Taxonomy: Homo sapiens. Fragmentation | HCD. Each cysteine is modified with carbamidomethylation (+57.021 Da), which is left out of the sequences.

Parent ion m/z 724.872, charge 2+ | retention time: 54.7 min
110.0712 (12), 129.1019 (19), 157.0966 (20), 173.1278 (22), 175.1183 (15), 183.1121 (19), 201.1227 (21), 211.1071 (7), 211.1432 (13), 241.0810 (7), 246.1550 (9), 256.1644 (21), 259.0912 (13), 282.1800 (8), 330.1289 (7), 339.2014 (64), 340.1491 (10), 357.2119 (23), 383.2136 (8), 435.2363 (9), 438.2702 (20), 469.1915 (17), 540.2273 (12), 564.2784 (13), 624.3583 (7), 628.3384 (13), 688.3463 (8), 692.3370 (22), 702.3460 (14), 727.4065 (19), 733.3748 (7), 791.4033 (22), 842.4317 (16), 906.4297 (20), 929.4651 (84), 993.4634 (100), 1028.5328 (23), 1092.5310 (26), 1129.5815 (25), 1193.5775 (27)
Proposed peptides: {"GVVTVSDVQELM(+15.99)R": "confident"}
Modified residues: oxidation on M12 | Molecular formula: C60H105N17O22S | Monoisotopic mass: 1447.7341 Da | Cleavages seen: 10 of 12 | From protein: 26S proteasome non-ATPase regulatory subunit 9 (PSMD9, O00233) | Species: Homo sapiens | Precursor neutral mass: 1447.729 Da | Residues the ladder does not order: G1-V2, L11-M12
Assigned peaks:
129.1019,a2
157.0966,b2
173.1278,int VT-28
175.1183,y1
183.1121,int VT-18
201.1227,int VT
256.1644,b3
339.2014,b4-18
357.2119,b4
435.2363,y3
438.2702,b5-18
564.2784,y4
628.3384,y5-64
692.3370,y5
727.4065,y6-64
791.4033,y6
842.4317,y7-64
906.4297,y7
929.4651,y8-64
993.4634,y8
1028.5328,y9-64
1092.5310,y9
1129.5815,y10-64
1193.5775,y10